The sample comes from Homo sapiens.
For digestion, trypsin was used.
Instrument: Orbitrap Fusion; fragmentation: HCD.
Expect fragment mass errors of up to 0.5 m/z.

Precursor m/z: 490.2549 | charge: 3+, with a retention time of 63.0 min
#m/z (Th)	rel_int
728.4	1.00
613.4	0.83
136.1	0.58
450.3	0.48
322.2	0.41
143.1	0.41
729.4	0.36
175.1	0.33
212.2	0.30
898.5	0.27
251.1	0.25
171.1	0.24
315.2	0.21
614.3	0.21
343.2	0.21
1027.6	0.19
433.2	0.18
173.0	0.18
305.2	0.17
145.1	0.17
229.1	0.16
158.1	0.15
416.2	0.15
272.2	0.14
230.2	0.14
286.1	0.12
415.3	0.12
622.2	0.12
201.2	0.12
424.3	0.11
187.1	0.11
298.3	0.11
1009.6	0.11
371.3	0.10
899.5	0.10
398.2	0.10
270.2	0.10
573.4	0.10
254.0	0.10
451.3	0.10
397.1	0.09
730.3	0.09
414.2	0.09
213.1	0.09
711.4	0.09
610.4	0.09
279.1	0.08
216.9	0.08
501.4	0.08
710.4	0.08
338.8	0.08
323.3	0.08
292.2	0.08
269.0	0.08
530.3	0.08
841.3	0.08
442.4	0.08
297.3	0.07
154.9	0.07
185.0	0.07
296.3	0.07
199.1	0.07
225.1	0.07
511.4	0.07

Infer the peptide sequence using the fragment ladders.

Precursor at m/z 490.2549 and 3+, hence neutral mass 1467.743 Da.

y fragments, read from the C-terminus, starting with one water and one proton (19.018):
y1 175.1: +156.1 = R
y2 322.2: +147.1 = F
y3 450.3: +128.1 = K/Q
y4 613.4: +163.1 = Y
y5 728.4: +115.0 = D
y6 841.3: +112.9 = L/I
y7 898.5: +57.2 = G
y8 1027.6: +129.1 = E
Spacing between the final y ion and MH+: 441.2 = a gap, not read here

b fragments, read from the N-terminus, starting with one proton (1.007):
b2 173.0: +172.0 = tentatively A + T, or D + G, order unknown
b4 343.2: +170.2 = tentatively A + V, or G + L/I, order unknown
b5 442.4: +99.2 = V

Putting the steps together: [gap 172.0][gap 170.2]VEGLDY(K/Q)FR. This is not a full sequence. I and L are not distinguished.

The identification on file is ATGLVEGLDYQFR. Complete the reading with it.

AT weighs 172.085, for the gap of 172.0.
GL weighs 170.106, for the gap of 170.2.
Total: 1467.736 Da calculated, 1467.743 Da from the precursor.

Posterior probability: 0.99
Marked peaks: Y immonium = 136.1, a2 = 145.1, b2 = 173.0, y1 = 175.1, b3-18 = 212.2, b6^2 = 286.1, y2-17 = 305.2, y2 = 322.2, b4 = 343.2, b8^2 = 371.3, b5-18 = 424.3, b5 = 442.4, y3 = 450.3, y3 isotope = 451.3, b10-18^2 = 501.4, b7-18 = 610.4, y4 = 613.4, y4 isotope = 614.3, y5-18 = 710.4, y5-17 = 711.4, y5 = 728.4, y5 isotope = 729.4, y6 = 841.3, y7 = 898.5, y7 isotope = 899.5, y8 = 1027.6